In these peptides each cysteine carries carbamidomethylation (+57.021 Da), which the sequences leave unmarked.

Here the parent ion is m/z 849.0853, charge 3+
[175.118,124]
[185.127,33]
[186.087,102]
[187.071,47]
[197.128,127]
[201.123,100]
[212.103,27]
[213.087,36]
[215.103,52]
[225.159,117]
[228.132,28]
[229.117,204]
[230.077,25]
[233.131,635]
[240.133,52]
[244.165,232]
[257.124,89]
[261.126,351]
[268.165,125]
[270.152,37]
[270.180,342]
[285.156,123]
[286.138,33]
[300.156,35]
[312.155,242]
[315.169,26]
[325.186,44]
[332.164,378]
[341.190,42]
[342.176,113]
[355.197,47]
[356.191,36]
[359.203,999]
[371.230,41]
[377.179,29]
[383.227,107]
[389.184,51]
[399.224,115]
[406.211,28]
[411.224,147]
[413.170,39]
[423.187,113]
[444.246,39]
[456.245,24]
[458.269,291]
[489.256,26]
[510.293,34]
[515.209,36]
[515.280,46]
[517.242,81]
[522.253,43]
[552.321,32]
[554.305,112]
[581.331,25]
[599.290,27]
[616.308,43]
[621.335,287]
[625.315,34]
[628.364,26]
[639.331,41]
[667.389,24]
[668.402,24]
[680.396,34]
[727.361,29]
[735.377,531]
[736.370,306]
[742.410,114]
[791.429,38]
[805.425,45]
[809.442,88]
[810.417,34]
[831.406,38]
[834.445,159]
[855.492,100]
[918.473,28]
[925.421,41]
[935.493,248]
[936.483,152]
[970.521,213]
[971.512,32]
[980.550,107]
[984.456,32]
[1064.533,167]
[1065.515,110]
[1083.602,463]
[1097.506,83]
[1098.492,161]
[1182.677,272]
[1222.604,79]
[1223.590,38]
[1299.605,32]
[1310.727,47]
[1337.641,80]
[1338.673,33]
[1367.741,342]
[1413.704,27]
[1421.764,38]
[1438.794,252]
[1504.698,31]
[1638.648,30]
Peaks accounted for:
- y1 +R, 175.118
- y3 +PS, 359.203
- y4 +V, 458.269
- y5 +Y, 621.335
- y6 +N, 735.377
- y7 +V, 834.445
- y8 +T, 935.493
- y9 +Q[Deamidated], 1064.533
- y11 +GT, 1222.604
- y12 +D, 1337.641
- b3 +GLV, 270.180
- b4 +E, 399.224
- b8, 809.442
- y3-H2O, 341.190
- y3-NH3, 342.176
- y8-NH3, 918.473
- y14-H2O, 1504.698
- b8-H2O, 791.429
- a4, 371.230
- internal PVD, 312.155
- internal VNY, 377.179
- internal PVDV, 411.224
- internal PVDVV, 510.293
- internal PVDVVD, 625.315
Sequence: GLVEPVDVVDNADGTQ[Deamidated]TVNYVPSR [99%]
Molecular formula: C109H173N29O41 | Calculated mass: 2544.2344 Da | Explained intensity: 37% | Source protein: Filamin-A (FLNA, P21333) | Position in protein: 1492-1515 | Measured neutral mass: 2544.234 Da | Residues the ladder does not order: G1-V3, P5-V8, V9-A12, G14-T15, P22-S23

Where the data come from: The biological source of the sample is Homo sapiens. The sample: material: eutopic endometrial stromal cells; clinical group: control (no endometriosis); method: SILAC spike-in standard, Q Exactive LC-MS/MS. Protease: trypsin. Peptide fragmentation: HCD.